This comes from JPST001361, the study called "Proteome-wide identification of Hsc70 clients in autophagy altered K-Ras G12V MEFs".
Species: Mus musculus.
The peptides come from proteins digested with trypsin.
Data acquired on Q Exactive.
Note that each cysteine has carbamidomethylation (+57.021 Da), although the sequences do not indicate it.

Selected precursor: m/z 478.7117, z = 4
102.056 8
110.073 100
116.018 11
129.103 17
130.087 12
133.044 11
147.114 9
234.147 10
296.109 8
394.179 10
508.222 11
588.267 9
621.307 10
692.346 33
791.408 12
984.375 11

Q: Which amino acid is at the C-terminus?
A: K (lysine).

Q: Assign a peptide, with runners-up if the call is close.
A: CYRCGETGHVAINCSK (confidence 99%)

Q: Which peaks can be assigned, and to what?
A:
147.114  y1+
234.147  y2+
394.179  y3+
508.222  y4+
621.307  y5+
692.346  y6+
791.408  y7+
984.375  b8+
129.103  y1-H2O+
130.087  y1-NH3+
133.044  a1+
296.109  a2+
102.056  immonium E
110.073  immonium H

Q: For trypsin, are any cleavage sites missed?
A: 1 missed: after R3.

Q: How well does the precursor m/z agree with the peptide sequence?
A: By calculation the m/z is 478.7119, which means an error of -0.5 ppm.

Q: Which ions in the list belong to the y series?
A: y1, y2, y3, y4, y5, y6 and y7.